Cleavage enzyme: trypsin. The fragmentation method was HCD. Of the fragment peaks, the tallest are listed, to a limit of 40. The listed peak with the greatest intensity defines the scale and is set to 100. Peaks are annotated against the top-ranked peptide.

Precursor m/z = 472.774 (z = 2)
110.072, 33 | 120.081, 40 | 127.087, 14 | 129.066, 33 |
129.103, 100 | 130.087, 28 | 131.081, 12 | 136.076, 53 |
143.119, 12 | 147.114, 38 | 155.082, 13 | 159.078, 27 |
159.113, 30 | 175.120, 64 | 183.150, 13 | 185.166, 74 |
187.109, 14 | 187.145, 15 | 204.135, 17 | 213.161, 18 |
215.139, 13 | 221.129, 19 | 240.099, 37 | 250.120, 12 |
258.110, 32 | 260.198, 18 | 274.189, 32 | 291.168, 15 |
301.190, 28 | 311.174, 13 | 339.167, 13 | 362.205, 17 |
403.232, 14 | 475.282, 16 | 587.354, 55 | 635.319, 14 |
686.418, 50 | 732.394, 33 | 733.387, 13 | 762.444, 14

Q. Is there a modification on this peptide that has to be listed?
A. No reportable modification.

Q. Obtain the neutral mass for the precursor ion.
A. 943.533 Da, found by subtracting 1.00728 from the m/z and multiplying the difference by 2.

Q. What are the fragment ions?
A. y1-H2O at 129.10, y1-NH3 at 130.09, y1 at 147.11, a2 at 185.17, y2-NH3 at 187.11, y2 at 204.14, b2 at 213.16, int. DAA at 258.11, y3 at 291.17, y4 at 362.21, y8 at 732.39

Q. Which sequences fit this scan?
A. LVDAALASGK - 99%

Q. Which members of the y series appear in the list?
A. y1, y2, y3, y4 and y8.

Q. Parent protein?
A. phosphoglycerate mutase (2,3-diphosphoglycerate-independent) (LOC123071196, A0A9R1JVQ3), residues 98 to 107; it is shared, with other genes numbering 2.

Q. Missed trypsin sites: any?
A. No, none.

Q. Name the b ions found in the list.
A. b2.